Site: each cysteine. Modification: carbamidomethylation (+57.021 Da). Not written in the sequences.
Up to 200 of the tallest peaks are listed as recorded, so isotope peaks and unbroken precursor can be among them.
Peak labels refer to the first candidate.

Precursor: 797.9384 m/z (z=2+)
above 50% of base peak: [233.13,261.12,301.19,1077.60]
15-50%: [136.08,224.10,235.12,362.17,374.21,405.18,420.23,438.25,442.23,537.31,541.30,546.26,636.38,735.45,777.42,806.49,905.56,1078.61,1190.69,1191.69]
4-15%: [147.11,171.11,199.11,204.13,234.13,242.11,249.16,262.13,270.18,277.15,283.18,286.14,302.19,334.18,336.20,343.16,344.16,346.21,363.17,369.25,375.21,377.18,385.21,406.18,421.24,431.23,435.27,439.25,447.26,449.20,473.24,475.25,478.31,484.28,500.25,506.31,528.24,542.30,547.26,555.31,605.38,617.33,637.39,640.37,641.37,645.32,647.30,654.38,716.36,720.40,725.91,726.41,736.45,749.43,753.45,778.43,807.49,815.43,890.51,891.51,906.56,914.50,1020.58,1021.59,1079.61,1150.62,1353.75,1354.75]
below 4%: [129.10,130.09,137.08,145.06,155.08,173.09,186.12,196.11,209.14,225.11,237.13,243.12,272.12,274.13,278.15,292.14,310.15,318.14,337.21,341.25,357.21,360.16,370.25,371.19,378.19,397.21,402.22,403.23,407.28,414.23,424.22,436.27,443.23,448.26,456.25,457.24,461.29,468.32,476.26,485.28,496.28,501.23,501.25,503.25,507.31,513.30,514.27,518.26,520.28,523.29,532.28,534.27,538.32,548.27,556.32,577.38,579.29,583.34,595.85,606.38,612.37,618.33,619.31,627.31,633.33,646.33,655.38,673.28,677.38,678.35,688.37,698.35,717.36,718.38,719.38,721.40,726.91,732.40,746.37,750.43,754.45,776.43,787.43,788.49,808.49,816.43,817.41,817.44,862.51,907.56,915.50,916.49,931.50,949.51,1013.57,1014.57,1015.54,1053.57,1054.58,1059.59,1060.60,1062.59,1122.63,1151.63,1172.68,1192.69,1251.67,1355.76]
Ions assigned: 129.10 [y1-H2O], 130.09 [y1-NH3], 136.08 [Imm-Y], 137.08 [Imm-Y+i], 145.06 [b1], 147.11 [y1], 155.08 [PG internal], 171.11 [LG internal], 186.12 [y2-H2O], 204.13 [y2], 209.14 [VH-CO internal], 224.10 [b2-H2O], 225.11 [b2-H2O+i], 233.13 [PY-CO internal], 234.13 [PY-CO internal+i], 235.12 [HP internal], 237.13 [VH internal], 242.11 [b2], 243.12 [b2+i], 249.16 [YL-CO internal], 261.12 [PY internal], 262.13 [PY internal+i], 270.18 [VAV internal], 272.12 [GDV internal], 277.15 [YL internal], 283.18 [y3-H2O], 286.14 [LGD internal], 292.14 [HPG internal], 301.19 [y3], 302.19 [y3+i], 334.18 [YLG internal], 336.20 [VVH internal], 337.21 [VVH internal+i], 343.16 [GDVA internal], 369.25 [VAVV internal], 370.25 [VAVV internal+i], 374.21 [PYL internal], 375.21 [PYL internal+i], 377.18 [a3], 378.19 [a3+i], 385.21 [LGDV internal], 405.18 [b3], 406.18 [b3+i], 420.23 [y4-H2O], 421.24 [y4-H2O+i], 431.23 [PYLG internal], 435.27 [VVVH internal], 436.27 [VVVH internal+i], 438.25 [y4], 439.25 [y4+i], 449.20 [YLGD internal], 500.25 [b4-H2O], 501.25 [b4-H2O+i], 518.26 [b4], 537.31 [y5], 538.32 [y5+i], 546.26 [PYLGD internal], 547.26 [PYLGD internal+i], 595.85 [y12²⁺], 636.38 [y6], 637.39 [y6+i], 645.32 [PYLGDV internal], 646.33 [PYLGDV internal+i], 677.38 [y13²⁺], 725.91 [y14²⁺], 726.41 [y14²⁺+i], 726.91 [y14²⁺+2i], 735.45 [y7], 736.45 [y7+i], 806.49 [y8], 807.49 [y8+i], 808.49 [y8+2i], 905.56 [y9], 906.56 [y9+i], 907.56 [y9+2i], 1020.58 [y10], 1021.59 [y10+i], 1059.59 [y11-H2O], 1060.60 [y11-H2O+i], 1077.60 [y11], 1078.61 [y11+i], 1079.61 [y11+2i], 1172.68 [y12-H2O], 1190.69 [y12], 1191.69 [y12+i], 1192.69 [y12+2i], 1353.75 [y13], 1354.75 [y13+i], 1355.76 [y13+2i]
Peptide: [Carbamyl]-TPYLGDVAVVVHPGK
Match confidence: very strong
Mods: carbamylation on the N-terminus; Precursor error: +6.7 ppm; Matched intensity: 72%; Bond coverage: 14 of 14; Protein: Dihydropyrimidinase-related protein 5 (DPYSL5, Q9BPU6); Protein positions: 490-504; Organism: Homo sapiens; Precursor neutral mass: 1593.862 Da

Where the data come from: The origin of the sample is Homo sapiens. Sample conditions: clinical group: histologically normal; time: fetal; material: brain; extract: basic reversed-phase peptide fractionation; method: basic reversed-phase fractionation, LTQ Orbitrap Elite; fraction: 19. Digestion of the proteins employed trypsin. Frag. method: HCD.